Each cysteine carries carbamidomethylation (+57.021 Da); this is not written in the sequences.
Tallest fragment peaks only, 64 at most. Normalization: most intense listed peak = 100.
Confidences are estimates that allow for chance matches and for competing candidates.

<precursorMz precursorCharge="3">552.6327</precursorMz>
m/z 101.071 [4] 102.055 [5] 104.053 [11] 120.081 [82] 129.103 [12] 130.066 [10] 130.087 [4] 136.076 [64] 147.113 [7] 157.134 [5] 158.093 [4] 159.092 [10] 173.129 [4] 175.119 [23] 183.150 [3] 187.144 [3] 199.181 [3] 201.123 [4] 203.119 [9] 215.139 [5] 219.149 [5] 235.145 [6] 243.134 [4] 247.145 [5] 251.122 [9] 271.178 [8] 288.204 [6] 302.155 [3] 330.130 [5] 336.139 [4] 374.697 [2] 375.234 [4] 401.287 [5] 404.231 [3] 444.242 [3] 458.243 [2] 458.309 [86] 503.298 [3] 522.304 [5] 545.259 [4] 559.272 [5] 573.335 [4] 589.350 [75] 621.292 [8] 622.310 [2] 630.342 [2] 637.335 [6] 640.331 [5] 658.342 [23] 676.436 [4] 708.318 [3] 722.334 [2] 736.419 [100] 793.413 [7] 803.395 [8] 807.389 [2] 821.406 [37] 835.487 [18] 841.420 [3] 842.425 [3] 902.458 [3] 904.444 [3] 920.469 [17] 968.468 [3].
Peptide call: LSKDDVYVFMGLIR, probability 0.99
Precursor mass error: +0.6 ppm; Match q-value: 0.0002; Observed mass: 1654.876 Da; Order not shown by the fragments: L1-S2, K3-D4
Explained peaks: {"175.119": "y1", "288.204": "y2", "401.287": "y3", "458.309": "y4", "589.350": "y5", "736.419": "y6", "835.487": "y7", "201.123": "b2", "444.242": "b4", "559.272": "b5", "658.342": "b6", "821.406": "b7", "920.469": "b8", "158.093": "y1-NH3", "271.178": "y2-NH3", "640.331": "b6-H2O", "803.395": "b7-H2O", "902.458": "b8-H2O", "173.129": "a2", "793.413": "a7", "219.149": "int VF-CO", "247.145": "int VF", "302.155": "int MGL", "330.130": "int DDV", "336.139": "int FMG", "104.053": "imm M", "120.081": "imm F", "136.076": "imm Y"}

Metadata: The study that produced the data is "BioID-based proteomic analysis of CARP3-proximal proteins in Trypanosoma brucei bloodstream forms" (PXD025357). The biological material was derived from Trypanosoma brucei. BioID streptavidin enrichment; short SDS-PAGE single band, reduction, alkylation, in-gel trypsin digest; nanoLC C18 108 min gradient on Q Exactive, positive mode, top-12 data-dependent HCD. Protease used: trypsin. MS instrument: Q Exactive. Where isotope peaks gave a fragment's charge, it was converted to its singly charged m/z.